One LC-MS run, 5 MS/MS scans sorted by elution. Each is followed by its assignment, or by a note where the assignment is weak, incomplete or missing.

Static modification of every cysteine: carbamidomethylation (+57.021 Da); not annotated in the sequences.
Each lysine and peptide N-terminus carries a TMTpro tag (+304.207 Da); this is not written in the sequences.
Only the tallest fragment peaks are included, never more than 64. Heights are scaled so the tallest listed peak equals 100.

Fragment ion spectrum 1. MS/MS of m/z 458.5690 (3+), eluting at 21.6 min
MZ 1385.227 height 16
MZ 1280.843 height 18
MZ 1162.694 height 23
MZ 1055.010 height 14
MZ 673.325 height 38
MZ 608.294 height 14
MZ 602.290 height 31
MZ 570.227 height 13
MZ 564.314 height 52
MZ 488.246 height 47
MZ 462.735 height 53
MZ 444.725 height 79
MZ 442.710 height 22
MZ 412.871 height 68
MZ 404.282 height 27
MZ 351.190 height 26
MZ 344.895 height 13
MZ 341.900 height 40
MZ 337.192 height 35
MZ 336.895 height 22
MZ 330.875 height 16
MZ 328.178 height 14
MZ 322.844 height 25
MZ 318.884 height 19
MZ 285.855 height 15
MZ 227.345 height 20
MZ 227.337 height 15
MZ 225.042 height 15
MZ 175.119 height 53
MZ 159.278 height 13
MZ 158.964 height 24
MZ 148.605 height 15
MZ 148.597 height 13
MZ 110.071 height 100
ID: VCHANPSER 0.95
Formula: C50[13C]7H93N17[15N]2O18S; Theoretical neutral mass: 1372.6842 Da; Intensity explained: 37%; Stretches of unproven order: P6-E8
Explained peaks: 175.119 is y1; 488.246 is y4; 602.290 is y5; 673.325 is y6; 404.282 is b1; 564.314 is b2; 351.190 is b3++; 110.071 is imm(H)

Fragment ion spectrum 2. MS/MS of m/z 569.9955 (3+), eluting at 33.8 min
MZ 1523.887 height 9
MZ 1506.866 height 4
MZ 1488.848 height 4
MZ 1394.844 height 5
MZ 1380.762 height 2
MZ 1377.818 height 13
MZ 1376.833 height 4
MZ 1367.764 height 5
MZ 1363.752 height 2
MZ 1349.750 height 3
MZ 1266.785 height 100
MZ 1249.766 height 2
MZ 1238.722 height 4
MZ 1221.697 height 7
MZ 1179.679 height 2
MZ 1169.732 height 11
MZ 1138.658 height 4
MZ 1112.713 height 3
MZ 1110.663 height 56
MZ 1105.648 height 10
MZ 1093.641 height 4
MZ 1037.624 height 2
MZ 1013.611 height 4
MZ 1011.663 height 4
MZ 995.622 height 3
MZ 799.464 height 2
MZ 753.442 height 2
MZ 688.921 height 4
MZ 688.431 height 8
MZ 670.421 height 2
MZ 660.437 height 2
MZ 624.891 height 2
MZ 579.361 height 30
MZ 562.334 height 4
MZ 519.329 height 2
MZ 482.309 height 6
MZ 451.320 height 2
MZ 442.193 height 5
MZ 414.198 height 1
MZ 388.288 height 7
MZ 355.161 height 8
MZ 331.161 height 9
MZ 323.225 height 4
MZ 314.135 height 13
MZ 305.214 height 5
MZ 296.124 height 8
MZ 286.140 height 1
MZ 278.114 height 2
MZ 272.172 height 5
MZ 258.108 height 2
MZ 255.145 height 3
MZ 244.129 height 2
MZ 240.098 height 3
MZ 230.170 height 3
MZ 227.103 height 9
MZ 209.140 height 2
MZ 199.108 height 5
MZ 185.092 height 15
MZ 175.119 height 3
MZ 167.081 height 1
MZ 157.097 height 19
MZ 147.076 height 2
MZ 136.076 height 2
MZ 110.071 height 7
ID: none found

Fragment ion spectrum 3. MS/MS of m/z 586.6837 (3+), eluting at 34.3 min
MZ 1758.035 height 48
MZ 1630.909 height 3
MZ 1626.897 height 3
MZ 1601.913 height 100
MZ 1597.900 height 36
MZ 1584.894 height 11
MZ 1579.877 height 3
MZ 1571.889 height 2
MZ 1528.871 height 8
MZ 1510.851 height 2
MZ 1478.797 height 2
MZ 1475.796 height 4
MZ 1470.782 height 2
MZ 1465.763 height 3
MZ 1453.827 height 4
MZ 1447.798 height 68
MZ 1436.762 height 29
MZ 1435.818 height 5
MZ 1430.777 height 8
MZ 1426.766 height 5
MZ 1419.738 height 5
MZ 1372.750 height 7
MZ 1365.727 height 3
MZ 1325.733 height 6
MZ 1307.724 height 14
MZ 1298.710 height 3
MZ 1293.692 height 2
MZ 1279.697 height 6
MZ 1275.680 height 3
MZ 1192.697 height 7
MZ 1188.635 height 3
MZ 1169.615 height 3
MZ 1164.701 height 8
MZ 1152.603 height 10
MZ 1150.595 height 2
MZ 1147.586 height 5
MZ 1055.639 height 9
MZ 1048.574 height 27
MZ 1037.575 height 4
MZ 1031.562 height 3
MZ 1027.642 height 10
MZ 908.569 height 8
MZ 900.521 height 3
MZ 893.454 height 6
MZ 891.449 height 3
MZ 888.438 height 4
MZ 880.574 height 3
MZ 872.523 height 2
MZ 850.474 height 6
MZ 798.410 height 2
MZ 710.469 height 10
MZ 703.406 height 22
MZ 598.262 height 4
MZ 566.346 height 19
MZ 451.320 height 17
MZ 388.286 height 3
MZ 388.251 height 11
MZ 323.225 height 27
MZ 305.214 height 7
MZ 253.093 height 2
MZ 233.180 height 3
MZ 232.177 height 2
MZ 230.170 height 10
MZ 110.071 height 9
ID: unknown

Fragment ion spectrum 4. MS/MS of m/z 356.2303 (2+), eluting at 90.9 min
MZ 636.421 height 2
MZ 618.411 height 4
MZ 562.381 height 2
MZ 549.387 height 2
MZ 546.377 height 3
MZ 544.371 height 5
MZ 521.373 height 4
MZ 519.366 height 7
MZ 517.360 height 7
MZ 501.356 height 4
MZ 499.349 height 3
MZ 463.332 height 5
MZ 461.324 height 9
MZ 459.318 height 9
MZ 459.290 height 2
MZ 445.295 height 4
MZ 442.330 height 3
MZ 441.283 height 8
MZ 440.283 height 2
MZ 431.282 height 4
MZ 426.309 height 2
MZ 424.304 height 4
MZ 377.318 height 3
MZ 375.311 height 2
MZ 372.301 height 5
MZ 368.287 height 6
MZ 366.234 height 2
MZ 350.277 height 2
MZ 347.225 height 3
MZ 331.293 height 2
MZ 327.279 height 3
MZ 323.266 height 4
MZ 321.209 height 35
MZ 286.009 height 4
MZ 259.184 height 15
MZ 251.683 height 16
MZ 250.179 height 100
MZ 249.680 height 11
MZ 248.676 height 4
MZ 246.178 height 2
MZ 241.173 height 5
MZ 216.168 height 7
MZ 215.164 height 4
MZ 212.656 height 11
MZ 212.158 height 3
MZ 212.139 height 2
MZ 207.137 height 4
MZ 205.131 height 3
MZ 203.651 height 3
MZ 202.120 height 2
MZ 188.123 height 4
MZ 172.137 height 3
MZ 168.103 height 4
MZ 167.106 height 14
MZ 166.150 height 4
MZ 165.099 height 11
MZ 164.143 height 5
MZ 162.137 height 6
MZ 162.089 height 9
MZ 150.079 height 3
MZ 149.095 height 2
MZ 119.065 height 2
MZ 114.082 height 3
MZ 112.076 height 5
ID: unassigned

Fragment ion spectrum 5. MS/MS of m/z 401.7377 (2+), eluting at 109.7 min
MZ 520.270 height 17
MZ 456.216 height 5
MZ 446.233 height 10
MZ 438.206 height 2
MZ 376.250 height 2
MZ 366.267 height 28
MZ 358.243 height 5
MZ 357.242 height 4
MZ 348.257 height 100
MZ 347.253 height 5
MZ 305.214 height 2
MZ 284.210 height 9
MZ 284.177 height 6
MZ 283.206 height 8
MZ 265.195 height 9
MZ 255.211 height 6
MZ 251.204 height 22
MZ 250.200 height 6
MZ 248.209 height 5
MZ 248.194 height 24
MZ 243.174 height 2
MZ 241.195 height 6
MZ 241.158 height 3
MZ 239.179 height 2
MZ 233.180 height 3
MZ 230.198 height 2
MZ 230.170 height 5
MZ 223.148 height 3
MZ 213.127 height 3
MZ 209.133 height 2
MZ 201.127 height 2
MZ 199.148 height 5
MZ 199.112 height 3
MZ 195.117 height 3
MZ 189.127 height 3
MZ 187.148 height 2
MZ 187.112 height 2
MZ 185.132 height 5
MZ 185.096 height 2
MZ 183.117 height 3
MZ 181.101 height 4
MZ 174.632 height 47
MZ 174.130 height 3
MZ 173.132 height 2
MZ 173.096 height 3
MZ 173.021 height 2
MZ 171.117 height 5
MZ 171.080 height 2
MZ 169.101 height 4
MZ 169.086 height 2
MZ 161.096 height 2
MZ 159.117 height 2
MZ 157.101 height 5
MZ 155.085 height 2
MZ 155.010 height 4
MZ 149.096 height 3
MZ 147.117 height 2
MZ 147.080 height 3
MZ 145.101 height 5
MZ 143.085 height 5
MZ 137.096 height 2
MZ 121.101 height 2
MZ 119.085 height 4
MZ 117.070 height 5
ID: none found

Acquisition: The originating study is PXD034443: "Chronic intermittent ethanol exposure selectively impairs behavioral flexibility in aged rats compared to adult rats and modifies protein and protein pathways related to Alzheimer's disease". Derived from Rattus norvegicus. Sample conditions: material: hippocampus; time: young adult (8 weeks old at start); tmt mix: ethanol gavage and water gavage rats; fraction: 18. Enzymatic digestion was performed using trypsin. Acquisition instrument: Q Exactive HF.